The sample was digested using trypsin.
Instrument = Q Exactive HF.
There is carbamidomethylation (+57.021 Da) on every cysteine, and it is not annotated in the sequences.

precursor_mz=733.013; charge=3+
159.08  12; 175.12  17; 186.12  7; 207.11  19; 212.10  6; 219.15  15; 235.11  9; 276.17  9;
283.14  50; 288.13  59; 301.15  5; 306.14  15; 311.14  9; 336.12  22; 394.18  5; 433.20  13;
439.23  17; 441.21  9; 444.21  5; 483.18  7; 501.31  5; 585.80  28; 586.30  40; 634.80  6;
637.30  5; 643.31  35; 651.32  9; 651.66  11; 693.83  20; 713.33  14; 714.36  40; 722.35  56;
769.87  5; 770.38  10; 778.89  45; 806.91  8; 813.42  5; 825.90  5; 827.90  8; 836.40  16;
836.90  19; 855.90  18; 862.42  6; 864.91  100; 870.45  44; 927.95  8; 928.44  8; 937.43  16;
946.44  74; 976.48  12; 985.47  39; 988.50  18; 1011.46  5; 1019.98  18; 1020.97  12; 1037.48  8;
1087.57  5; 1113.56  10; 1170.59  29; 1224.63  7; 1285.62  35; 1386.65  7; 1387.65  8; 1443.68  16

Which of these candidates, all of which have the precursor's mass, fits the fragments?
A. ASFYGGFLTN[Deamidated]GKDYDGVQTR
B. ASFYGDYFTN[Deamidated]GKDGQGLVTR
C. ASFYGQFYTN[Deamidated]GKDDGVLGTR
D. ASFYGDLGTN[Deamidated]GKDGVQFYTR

Answer: D

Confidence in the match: 99%
Interpreted peaks: 159.08 b2 | 175.12 y1 | 186.12 internal GK | 207.11 internal SF-CO | 235.11 internal SF | 276.17 y2 | 283.14 internal FY-CO | 288.13 b3-H2O | 301.15 internal N[Deamidated]GK | 306.14 b3 | 311.14 internal FY | 336.12 internal YGD | 439.23 y3 | 483.18 internal FYGD | 585.80 y10^2 | 586.30 y4 | 634.80 y11-NH3^2 | 643.31 y11^2 | 693.83 y12^2 | 713.33 y13-H2O^2 | 714.36 y5 | 722.35 y13^2 | 769.87 y14-H2O^2 | 770.38 y14-NH3^2 | 778.89 y14^2 | 813.42 y6 | 836.40 y15^2 | 836.90 y15^2 iso1 | 855.90 y16-H2O^2 | 864.91 y16^2 | 870.45 y7 | 937.43 y17-H2O^2 | 946.44 y17^2 | 985.47 y8 | 1011.46 y18-NH3^2 | 1019.98 y18^2 | 1113.56 y9 | 1170.59 y10 | 1285.62 y11 | 1386.65 y12 | 1387.65 y12 iso1 | 1443.68 y13